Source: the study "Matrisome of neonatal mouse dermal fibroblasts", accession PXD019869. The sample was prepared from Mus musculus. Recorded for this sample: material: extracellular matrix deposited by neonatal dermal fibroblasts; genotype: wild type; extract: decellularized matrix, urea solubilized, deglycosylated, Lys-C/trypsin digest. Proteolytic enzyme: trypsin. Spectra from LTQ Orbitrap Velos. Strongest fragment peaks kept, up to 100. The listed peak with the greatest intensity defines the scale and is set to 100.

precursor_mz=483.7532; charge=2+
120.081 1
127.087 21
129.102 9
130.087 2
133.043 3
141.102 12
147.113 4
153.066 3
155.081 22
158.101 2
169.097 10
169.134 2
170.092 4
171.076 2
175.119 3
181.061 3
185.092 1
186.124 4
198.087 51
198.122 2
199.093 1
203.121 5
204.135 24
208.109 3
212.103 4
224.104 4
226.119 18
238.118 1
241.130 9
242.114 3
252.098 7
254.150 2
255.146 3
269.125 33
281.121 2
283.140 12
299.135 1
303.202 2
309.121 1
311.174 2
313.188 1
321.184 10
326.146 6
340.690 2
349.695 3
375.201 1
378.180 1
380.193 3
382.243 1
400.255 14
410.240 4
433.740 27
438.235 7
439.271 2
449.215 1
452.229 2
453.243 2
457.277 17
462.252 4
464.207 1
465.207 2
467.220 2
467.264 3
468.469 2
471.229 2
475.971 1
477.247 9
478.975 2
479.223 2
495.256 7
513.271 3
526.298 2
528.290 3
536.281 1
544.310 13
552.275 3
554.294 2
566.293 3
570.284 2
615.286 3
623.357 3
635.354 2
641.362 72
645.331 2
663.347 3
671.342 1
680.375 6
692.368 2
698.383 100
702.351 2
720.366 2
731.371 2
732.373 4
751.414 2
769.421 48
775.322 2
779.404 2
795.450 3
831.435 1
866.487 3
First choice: [Carbamyl]-GPAGPSGPVGK - 80% or none of these - 20%
Precursor neutral mass: 965.492 Da
Fragment matches: 147.113 y1 | 204.135 y2 | 303.202 y3 | 400.255 y4 | 457.277 y5 | 544.310 y6 | 641.362 y7 | 321.184 y7 2+ | 698.383 y8 | 349.695 y8 2+ | 769.421 y9 | 433.740 y10 2+ | 198.087 b2 | 269.125 b3 | 326.146 b4 | 129.102 y1-H2O | 130.087 y1-NH3 | 186.124 y2-H2O | 382.243 y4-H2O | 526.298 y6-H2O | 623.357 y7-H2O | 680.375 y8-H2O | 340.690 y8-H2O 2+ | 751.414 y9-H2O | 170.092 a2 | 241.130 a3 | 127.087 internal GP-CO | 141.102 internal PA-CO | 155.081 internal GP | 169.097 internal PA | 185.092 internal PS | 224.104 internal GPS-H2O | 226.119 internal PAG | 242.114 internal GPS | 254.150 internal GPV | 299.135 internal GPSG | 311.174 internal GPVG | 438.235 internal PSGPV | 495.256 internal PSGPVG | 199.093 b2 isotope